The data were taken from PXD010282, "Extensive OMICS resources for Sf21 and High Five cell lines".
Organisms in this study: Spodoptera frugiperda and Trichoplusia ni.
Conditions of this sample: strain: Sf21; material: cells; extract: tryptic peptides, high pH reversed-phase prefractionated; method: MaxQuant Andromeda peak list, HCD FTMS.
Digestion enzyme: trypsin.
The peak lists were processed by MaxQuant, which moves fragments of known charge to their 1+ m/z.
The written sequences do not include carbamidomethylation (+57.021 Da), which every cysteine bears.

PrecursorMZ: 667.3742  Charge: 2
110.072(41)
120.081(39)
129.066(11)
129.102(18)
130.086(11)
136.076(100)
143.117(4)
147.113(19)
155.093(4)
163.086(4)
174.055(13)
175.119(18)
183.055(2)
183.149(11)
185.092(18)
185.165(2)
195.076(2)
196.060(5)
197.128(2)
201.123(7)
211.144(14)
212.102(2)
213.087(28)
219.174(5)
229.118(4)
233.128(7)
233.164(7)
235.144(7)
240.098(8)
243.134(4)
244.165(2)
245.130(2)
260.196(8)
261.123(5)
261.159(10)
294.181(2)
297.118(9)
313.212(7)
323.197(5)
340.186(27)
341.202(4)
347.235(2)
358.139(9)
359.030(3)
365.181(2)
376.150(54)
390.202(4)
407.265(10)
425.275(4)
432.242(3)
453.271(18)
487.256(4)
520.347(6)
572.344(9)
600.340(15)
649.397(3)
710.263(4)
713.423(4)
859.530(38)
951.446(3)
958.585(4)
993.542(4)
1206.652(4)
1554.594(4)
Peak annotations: y1 (147.11), y2 (260.20), y3 (407.27), y4 (520.35), y5 (649.40), y7 (859.53), y8 (958.59), b2 (213.09), b3 (376.15), y1-H2O (129.10), y1-NH3 (130.09), b2-H2O (195.08), b3-H2O (358.14), a2 (185.09), internal PL-CO (183.15), internal VP (197.13), internal PL (211.14), internal PY-CO (233.13), internal LF-CO (233.16), internal LE (243.13), internal PY (261.12), internal LF (261.16), internal PLE (340.19), internal ELF (390.20), internal PLEL (453.27), internal PLELF (600.34), internal PLELFL (713.42), immonium F (120.08), immonium Y (136.08)
Possible peptides:
- DPYVPLELFLK, very high, 99%
Modifications: none
Precursor error: +0.7 ppm
Matched intensity: 70%
Cleavage: one end was not made by the enzyme